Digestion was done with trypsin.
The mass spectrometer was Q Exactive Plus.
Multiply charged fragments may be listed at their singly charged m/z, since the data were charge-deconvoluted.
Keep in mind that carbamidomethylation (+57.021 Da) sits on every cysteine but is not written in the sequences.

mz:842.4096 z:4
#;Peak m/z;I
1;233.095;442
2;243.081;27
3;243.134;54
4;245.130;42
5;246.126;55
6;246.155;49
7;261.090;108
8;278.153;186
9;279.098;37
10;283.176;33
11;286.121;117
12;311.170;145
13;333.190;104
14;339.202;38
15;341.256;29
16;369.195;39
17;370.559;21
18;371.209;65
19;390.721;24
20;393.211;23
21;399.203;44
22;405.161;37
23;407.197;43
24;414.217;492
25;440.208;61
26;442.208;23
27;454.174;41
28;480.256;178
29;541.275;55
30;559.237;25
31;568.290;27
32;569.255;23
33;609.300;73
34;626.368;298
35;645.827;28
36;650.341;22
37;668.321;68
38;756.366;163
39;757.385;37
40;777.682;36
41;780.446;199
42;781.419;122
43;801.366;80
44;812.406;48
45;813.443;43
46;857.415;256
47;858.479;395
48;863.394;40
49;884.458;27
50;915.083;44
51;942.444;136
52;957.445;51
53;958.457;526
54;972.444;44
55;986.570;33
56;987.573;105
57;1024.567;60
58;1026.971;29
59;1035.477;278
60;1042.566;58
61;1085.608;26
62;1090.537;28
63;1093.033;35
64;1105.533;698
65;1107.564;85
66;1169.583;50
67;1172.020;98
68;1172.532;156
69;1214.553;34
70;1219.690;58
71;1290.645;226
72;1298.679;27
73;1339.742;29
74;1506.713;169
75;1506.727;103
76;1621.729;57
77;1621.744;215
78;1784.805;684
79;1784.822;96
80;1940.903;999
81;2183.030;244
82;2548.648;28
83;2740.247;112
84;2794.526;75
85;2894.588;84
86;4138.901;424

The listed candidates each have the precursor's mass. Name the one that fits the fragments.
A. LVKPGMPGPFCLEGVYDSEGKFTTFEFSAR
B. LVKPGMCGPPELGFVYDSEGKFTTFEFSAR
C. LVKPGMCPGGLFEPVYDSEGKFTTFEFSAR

Result: A, LVKPGMPGPFCLEGVYDSEGKFTTFEFSAR. b and y ions that find a matching peak: 23 for A, 16 for B and 16 for C.

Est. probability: 99%
Annotated peaks:
243.134	internal LE
245.130	internal PF
246.155	y2
279.098	internal YD
283.176	internal KPG
286.121	internal PGM
333.190	y3
341.256	b3
390.721	b8 2+
399.203	internal PGPF
405.161	internal PFC
414.217	internal KPGM
480.256	y4
559.237	internal PGPFC
609.300	y5
626.368	b6
645.827	y11 2+
756.366	y6
780.446	b8
857.415	y7
942.444	y16 2+
958.457	y8
1024.567	b10
1026.971	y18-NH3 2+
1035.477	y18 2+
1105.533	y9
1172.020	y20 2+
1290.645	y11
1506.727	y13
1621.744	y14
1784.805	y15
1940.903	y17
2183.030	y19